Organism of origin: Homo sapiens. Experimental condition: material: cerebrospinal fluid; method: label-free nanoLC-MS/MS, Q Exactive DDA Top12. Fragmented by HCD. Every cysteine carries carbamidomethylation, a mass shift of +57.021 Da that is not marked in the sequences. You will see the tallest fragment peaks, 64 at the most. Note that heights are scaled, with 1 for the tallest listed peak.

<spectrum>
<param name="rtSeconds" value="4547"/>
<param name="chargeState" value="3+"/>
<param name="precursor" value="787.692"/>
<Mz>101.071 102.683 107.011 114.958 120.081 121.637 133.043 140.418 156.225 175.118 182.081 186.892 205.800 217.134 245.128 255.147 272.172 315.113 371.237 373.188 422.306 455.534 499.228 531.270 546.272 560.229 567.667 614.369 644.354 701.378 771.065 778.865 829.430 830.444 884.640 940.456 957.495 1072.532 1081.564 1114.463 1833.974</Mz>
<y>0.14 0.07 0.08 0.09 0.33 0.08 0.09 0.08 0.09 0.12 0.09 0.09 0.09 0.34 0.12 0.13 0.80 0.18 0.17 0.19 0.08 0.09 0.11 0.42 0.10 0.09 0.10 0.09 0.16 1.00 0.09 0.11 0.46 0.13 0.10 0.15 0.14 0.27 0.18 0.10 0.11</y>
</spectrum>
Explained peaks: {"y1 +R": 175.118, "y2 +P": 272.172, "y3 +V": 371.237, "y4 +C": 531.270, "y5 +L": 644.354, "y6 +G": 701.378, "y7 +Q": 829.430, "y8 +Q": 957.495, "y9 +D": 1072.532, "y2-NH3": 255.147, "y8-NH3": 940.456, "y13-NH3^2": 778.865, "internal-PF-CO": 217.134, "internal-PF": 245.128, "internal-CGP": 315.113, "internal-QPF": 373.188, "Imm-Q": 101.071, "Imm-F": 120.081, "Imm-C(cam)": 133.043}
Shortlist:
1. ACGPCLQPFQEDQQGLCVPR as its M+1 isotope, probability 0.90
Formula: C98H154N30O32S3
Intensity explained: 71%
Source protein: Neural proliferation differentiation and control protein 1 (NPDC1, Q9NQX5)